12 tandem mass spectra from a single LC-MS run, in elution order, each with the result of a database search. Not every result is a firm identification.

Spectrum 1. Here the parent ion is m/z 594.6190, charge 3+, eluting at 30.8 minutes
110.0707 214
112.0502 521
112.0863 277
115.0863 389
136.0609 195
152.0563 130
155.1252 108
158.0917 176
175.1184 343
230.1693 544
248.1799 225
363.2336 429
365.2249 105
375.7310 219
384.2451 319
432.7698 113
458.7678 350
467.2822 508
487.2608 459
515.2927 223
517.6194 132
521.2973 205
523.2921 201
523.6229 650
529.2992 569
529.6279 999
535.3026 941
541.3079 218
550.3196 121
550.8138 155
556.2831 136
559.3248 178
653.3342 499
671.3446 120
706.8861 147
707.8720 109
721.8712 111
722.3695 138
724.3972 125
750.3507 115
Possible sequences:
1. [TMT6plex]-GRPARPS[Phospho]PS[Phospho]PTGGR	probable
Ions assigned: 230.1693 whole tag, 467.2822 b7-H3PO4^2+, 653.3342 y7-H3PO4, 487.2608 y5, 175.1184 y1, 384.2451 b5^2+, 112.0863 immonium R-NH3, 375.7310 b5-NH3^2+, 158.0917 y1-NH3, 556.2831 y6-H3PO4, 432.7698 b6^2+

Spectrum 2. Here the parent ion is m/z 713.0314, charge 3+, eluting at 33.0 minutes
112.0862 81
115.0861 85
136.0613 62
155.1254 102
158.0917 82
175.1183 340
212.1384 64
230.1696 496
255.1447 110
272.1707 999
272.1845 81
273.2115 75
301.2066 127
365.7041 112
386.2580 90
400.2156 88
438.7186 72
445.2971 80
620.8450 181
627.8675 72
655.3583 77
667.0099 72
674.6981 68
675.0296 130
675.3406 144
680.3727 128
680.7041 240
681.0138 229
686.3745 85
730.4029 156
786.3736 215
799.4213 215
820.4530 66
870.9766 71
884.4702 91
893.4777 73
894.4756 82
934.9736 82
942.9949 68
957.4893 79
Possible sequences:
1. [TMT6plex]-TRQDS[Phospho]PK[TMT6plex]PSGSGEPR	probable
Ions assigned: 272.1707 y2, 230.1696 whole tag, 175.1183 y1, 680.7041 precursor-H3PO4^3+ isotope, 786.3736 y8, 799.4213 b5-H3PO4, 620.8450 y10^2+, 730.4029 b4, 680.3727 precursor-H3PO4^3+, 365.7041 b4^2+, 255.1447 y2-NH3, 884.4702 b13-H3PO4^2+, 400.2156 b5-H3PO4^2+, 158.0917 y1-NH3, 112.0862 immonium R-NH3, 655.3583 y11-H3PO4^2+

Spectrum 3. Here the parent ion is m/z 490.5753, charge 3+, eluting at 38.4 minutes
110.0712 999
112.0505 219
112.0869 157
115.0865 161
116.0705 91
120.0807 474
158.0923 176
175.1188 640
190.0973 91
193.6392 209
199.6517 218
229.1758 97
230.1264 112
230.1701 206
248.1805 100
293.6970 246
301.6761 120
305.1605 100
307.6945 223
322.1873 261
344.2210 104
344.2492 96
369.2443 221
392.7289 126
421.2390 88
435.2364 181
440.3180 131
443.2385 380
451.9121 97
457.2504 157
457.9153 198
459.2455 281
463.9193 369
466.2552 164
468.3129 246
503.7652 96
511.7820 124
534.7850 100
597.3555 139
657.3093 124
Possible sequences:
1. [TMT6plex]-RVETS[Phospho]EHFR	probable
Ions assigned: 110.0712 immonium H, 175.1188 y1, 120.0807 immonium F, 459.2455 y3, 322.1873 y2, 468.3129 b2-NH3, 307.6945 b3^2+, 193.6392 b1^2+, 230.1701 whole tag, 457.9153 precursor-H3PO4^3+, 158.0923 y1-NH3, 112.0869 immonium R-NH3, 457.2504 b6-H3PO4^2+, 597.3555 b3-NH3, 392.7289 b5-H3PO4^2+, 657.3093 y5-H3PO4, 230.1264 y3^2+, 305.1605 y2-NH3

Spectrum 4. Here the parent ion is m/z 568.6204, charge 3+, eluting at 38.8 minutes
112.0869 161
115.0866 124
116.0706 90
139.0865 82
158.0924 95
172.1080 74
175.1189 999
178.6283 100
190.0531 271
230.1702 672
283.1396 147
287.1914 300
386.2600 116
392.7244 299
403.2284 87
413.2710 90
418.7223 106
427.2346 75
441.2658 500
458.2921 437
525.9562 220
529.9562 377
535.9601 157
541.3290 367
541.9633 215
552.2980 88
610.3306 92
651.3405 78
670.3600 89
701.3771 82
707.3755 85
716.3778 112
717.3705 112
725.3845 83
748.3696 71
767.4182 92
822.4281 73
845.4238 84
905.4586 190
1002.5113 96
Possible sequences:
1. [TMT6plex]-GPGQPSS[Phospho]PQRLDR	probable
2. [TMT6plex]-GPGQPS[Phospho]SPQRLDR	outside chance
Ions assigned (top candidate): 175.1189 y1, 230.1702 whole tag, 441.2658 b3, 287.1914 b1, 392.7244 y6^2+, 112.0869 immonium R-NH3, 535.9601 precursor-H3PO4^3+, 283.1396 internal PGQ, 716.3778 b12-H3PO4^2+, 158.0924 y1-NH3, 610.3306 internal PQRLD, 767.4182 y6-NH3, 413.2710 a3, 670.3600 y5-NH3, 552.2980 b4-NH3, 403.2284 y3, 427.2346 y7-H3PO4^2+, 822.4281 b7-H3PO4

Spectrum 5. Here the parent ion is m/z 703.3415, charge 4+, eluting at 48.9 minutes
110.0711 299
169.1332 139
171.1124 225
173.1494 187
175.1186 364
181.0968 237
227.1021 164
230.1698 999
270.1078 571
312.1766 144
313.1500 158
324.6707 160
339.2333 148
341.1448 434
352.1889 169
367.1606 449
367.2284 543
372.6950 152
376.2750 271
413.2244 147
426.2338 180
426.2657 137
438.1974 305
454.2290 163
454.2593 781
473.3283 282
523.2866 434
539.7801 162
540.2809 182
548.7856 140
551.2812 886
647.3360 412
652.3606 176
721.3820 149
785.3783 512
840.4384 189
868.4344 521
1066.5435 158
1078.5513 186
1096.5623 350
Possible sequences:
1. [TMT6plex]-HSPTSEPTPPGDALPPVSS[Phospho]PHTHR	favoured
2. [TMT6plex]-HSPTSEPTPPGDALPPVS[Phospho]SPHTHR	outside chance
Ions assigned (top candidate): 230.1698 whole tag, 551.2812 internal PPGDAL, 454.2593 b2, 270.1078 internal PGD, 367.2284 b1, 868.4344 b6, 367.1606 internal PPGD, 341.1448 internal PGDA, 647.3360 y5, 175.1186 y1, 1096.5623 y10-H3PO4, 438.1974 internal PPGDA, 110.0711 immonium H, 840.4384 a6, 652.3606 b4, 454.2290 internal PGDAL, 1066.5435 b8, 721.3820 b5-H2O, 339.2333 a1, 413.2244 y3, 312.1766 y2, 548.7856 y10-H3PO4^2+, 426.2657 a2

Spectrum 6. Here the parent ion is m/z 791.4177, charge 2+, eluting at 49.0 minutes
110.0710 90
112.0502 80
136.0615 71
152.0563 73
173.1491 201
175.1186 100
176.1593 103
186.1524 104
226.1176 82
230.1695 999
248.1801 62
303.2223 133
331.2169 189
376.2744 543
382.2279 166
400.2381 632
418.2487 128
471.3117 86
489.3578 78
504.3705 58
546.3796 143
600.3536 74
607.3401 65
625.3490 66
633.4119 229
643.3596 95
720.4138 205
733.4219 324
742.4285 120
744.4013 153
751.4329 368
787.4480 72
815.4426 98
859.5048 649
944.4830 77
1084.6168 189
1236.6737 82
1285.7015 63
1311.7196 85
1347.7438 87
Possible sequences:
1. [TMT6plex]-TS[Phospho]PQPESGIK[TMT6plex]	secure
Ions assigned: 230.1695 whole tag, 859.5048 y6, 400.2381 b2-H3PO4, 376.2744 y1, 633.4119 y4, 1084.6168 y8, 331.2169 b1, 546.3796 y3, 303.2223 a1, 742.4285 precursor-H3PO4^2+, 226.1176 internal PQ, 489.3578 y2, 625.3490 b4-H3PO4

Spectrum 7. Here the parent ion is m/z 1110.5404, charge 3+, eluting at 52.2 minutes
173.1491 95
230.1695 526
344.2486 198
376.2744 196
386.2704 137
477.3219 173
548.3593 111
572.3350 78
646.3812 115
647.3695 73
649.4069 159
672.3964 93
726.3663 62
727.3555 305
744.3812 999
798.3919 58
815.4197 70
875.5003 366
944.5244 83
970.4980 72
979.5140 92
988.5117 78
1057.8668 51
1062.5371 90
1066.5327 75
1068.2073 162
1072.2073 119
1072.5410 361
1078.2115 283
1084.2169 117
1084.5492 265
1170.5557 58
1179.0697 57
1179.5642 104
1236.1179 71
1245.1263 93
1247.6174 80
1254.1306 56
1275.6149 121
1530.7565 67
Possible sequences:
1. [TMT6plex]-RGEGDAPFSEPGTTSTQRPSS[Phospho]PETATK[TMT6plex]	favoured
Ions assigned: 744.3812 b5, 230.1695 whole tag, 875.5003 y6, 727.3555 b5-NH3, 376.2744 y1, 477.3219 y2, 649.4069 y4, 386.2704 b1, 1275.6149 b10, 548.3593 y3, 1179.5642 b21-H3PO4^2+ isotope, 944.5244 y7-H3PO4, 1247.6174 a10, 572.3350 b3, 815.4197 b6, 726.3663 b5-H2O, 798.3919 b6-NH3, 1179.0697 b21-H3PO4^2+

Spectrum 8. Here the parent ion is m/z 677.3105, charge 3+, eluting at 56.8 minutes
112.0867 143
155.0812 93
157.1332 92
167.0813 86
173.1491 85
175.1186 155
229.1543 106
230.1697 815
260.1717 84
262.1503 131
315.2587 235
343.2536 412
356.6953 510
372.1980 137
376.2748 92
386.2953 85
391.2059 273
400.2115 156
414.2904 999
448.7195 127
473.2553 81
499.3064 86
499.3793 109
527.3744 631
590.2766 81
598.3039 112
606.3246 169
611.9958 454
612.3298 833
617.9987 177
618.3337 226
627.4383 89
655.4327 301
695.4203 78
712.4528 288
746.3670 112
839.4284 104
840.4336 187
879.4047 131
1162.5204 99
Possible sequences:
1. [TMT6plex]-LAIQGPEDS[Phospho]PS[Phospho]RQSR	favoured
2. [TMT6plex]-LAIQGPEDS[Phospho]PSRQS[Phospho]R	outside chance
Ions assigned (top candidate): 414.2904 b2, 230.1697 whole tag, 527.3744 b3, 356.6953 y6-H3PO4^2+, 343.2536 b1, 655.4327 b4, 712.4528 b5, 315.2587 a1, 175.1186 y1, 112.0867 immonium R-NH3, 372.1980 y3-H2O, 262.1503 y2, 499.3793 a3, 155.0812 internal GP, 627.4383 a4, 386.2953 a2

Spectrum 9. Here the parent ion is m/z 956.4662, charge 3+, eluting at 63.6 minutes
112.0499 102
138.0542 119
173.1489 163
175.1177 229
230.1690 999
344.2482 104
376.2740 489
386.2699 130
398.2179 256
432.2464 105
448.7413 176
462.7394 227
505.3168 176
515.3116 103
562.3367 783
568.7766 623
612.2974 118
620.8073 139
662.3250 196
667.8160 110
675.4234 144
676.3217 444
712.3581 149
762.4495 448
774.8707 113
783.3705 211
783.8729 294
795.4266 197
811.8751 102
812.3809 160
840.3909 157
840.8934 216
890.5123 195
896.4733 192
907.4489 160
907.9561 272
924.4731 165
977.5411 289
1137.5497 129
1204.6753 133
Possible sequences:
1. [TMT6plex]-REGPGS[Phospho]EPDSQVDGGLSGASLGEK[TMT6plex]	secure
Ions assigned: 230.1690 whole tag, 562.3367 y3, 568.7766 b9-H3PO4^2+, 376.2740 y1, 762.4495 y5, 676.3217 b11-H3PO4^2+, 783.8729 b13-H3PO4^2+ isotope, 977.5411 y8, 398.2179 b6-H3PO4^2+, 462.7394 b7-H3PO4^2+, 840.8934 b15-H3PO4^2+ isotope, 783.3705 b13-H3PO4^2+, 795.4266 b6-H3PO4, 890.5123 y7, 505.3168 y2, 924.4731 b7-H3PO4, 812.3809 b14-H3PO4^2+ isotope, 840.3909 b15-H3PO4^2+, 675.4234 y4, 1204.6753 y11, 386.2699 b1, 612.2974 b10-H3PO4^2+, 515.3116 b2, 811.8751 b14-H3PO4^2+

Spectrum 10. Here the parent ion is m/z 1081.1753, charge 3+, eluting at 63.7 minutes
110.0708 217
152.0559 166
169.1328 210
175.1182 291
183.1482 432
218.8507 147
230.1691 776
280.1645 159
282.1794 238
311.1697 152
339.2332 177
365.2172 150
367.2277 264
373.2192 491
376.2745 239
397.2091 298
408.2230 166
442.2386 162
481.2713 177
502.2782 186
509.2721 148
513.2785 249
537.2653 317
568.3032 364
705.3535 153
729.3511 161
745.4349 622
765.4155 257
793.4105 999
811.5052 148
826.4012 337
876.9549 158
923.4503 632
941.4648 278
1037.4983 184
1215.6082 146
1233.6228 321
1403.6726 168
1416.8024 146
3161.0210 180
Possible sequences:
1. [TMT6plex]-HGGSPQPLATT[Phospho]PLSQEPVNPPSEAS[Phospho]PTR	favoured
2. [TMT6plex]-HGGSPQPLAT[Phospho]TPLSQEPVNPPSEAS[Phospho]PTR	outside chance
3. [TMT6plex]-HGGSPQPLATTPLS[Phospho]QEPVNPPSEAS[Phospho]PTR	outside chance
Ions assigned (top candidate): 793.4105 b6, 230.1691 whole tag, 923.4503 y9-H3PO4, 373.2192 y3, 568.3032 b4, 826.4012 y8-H3PO4, 1233.6228 y12-H3PO4, 397.2091 b6^2+, 175.1182 y1, 367.2277 b1, 765.4155 a6, 513.2785 y5-H3PO4, 282.1794 internal PLA, 110.0708 immonium H, 502.2782 b8^2+, 1037.4983 y10-H3PO4, 339.2332 a1, 481.2713 b3, 408.2230 internal PVNP, 442.2386 y4-H3PO4, 729.3511 y7-H3PO4, 311.1697 internal PVN

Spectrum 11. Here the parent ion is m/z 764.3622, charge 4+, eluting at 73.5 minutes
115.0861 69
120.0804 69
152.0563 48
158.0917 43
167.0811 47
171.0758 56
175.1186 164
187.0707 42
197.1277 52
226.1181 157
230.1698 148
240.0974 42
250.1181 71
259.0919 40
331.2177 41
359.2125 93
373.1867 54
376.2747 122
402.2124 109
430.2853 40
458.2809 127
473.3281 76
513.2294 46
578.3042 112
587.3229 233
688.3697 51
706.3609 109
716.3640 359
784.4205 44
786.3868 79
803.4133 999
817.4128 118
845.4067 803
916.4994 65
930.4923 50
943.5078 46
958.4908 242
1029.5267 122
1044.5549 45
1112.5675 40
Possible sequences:
1. [TMT6plex]-EVEEELATSGGQS[Phospho]PTGEQIPQFQQR	favoured
2. [TMT6plex]-EVEEELATS[Phospho]GGQSPTGEQIPQFQQR	outside chance
3. [TMT6plex]-EVEEELATSGGQSPT[Phospho]GEQIPQFQQR	outside chance
4. [TMT6plex]-EVEEELAT[Phospho]SGGQSPTGEQIPQFQQR	outside chance
Ions assigned (top candidate): 803.4133 y6, 845.4067 b5, 716.3640 b4, 958.4908 b6, 587.3229 b3, 175.1186 y1, 226.1181 internal PQ, 230.1698 whole tag, 458.2809 b2, 1029.5267 b7, 817.4128 a5, 578.3042 y4, 706.3609 y5, 402.2124 y6^2+, 359.2125 b1, 786.3868 y6-NH3, 120.0804 immonium F, 916.4994 y7, 373.1867 internal PQF, 688.3697 a4, 930.4923 a6, 513.2294 internal PTGEQ, 1044.5549 y8, 158.0917 y1-NH3, 187.0707 internal GE, 331.2177 a1, 259.0919 internal EE, 430.2853 a2, 1112.5675 b8-H2O

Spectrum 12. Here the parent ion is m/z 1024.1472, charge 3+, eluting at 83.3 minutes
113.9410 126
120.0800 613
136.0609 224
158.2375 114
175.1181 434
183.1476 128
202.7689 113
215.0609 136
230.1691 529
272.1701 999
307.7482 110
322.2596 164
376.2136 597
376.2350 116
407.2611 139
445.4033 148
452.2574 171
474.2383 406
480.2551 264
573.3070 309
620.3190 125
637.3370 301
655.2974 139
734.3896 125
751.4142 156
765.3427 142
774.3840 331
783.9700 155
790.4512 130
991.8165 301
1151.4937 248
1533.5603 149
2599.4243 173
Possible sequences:
1. [TMT6plex]-EDVSNFDDEFTSEAPILT[Phospho]PPREPR	favoured
2. [TMT6plex]-EDVSNFDDEFTS[Phospho]EAPILTPPREPR	outside chance
3. [TMT6plex]-EDVSNFDDEFT[Phospho]SEAPILTPPREPR	outside chance
Ions assigned (top candidate): 272.1701 y2, 120.0800 immonium F, 376.2136 y6^2+, 230.1691 whole tag, 175.1181 y1, 474.2383 b2, 774.3840 b5, 573.3070 b3, 637.3370 y5-NH3, 480.2551 internal PPRE, 1151.4937 b8, 751.4142 y6, 734.3896 y6-NH3

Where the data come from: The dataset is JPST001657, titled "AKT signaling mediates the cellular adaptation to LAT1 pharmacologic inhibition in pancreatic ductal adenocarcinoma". Origin (species): Homo sapiens. Cell lysates digested, labelled with tandem mass tags, phosphopeptides enriched by immobilized metal affinity chromatography (stepwise elution fractions); LC-MS/MS on a Q Exactive with MS2-based TMT quantitation. Protease used: trypsin. Measured on Q Exactive.